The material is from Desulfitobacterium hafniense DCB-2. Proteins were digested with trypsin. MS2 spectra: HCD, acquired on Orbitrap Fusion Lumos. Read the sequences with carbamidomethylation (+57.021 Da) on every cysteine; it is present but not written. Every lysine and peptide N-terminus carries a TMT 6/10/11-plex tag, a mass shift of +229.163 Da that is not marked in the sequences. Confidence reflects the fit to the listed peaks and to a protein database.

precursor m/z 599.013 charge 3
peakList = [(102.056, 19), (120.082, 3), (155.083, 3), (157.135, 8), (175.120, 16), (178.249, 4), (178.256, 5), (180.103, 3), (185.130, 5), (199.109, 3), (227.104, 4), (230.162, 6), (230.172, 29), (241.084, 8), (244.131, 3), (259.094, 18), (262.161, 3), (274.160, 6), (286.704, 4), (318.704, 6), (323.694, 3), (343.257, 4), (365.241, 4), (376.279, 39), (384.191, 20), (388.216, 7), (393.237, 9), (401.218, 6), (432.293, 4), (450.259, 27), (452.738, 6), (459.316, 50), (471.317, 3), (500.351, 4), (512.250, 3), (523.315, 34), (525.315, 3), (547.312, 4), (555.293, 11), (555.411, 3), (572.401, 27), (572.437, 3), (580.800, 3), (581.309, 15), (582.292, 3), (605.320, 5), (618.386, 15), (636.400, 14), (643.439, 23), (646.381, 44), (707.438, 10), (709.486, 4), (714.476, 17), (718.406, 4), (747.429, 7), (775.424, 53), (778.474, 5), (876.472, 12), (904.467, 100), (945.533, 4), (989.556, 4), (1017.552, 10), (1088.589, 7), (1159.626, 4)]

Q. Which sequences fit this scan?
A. YGPVEELAALM(ox)K (99%)

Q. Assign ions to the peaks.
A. 102.056 [E immonium], 155.083 [internal GP], 157.135 [internal LA-CO], 185.130 [internal LA], 230.162 [y(2)-CH4SO++], 230.172 [cleaved tag], 241.084 [internal EE-H2O], 259.094 [internal EE], 262.161 [y(2)++], 286.704 [y(3)-CH4SO++], 318.704 [y(3)++], 365.241 [a(1)], 376.279 [y(1)], 393.237 [b(1)], 450.259 [b(2)], 459.316 [y(2)-CH4SO], 523.315 [y(2)], 547.312 [b(3)], 572.401 [y(3)-CH4SO], 618.386 [y(3)-H2O], 636.400 [y(3)], 643.439 [y(4)-CH4SO], 646.381 [b(4)], 707.438 [y(4)], 714.476 [y(5)-CH4SO], 747.429 [a(5)], 775.424 [b(5)], 778.474 [y(5)], 876.472 [a(6)], 904.467 [b(6)], 989.556 [a(7)], 1017.552 [b(7)], 1088.589 [b(8)], 1159.626 [b(9)]

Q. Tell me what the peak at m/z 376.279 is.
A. m/z 376.279 corresponds to y(1), i.e. the last residue (K), charge 1+.

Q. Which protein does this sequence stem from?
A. 4Fe-4S ferredoxin iron-sulfur binding domain protein (Dhaf_1905, B8FQQ6), residues 89 to 100.

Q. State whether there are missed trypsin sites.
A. Zero missed sites.

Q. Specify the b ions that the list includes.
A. b1, b2, b3, b4, b5, b6, b7, b8 and b9.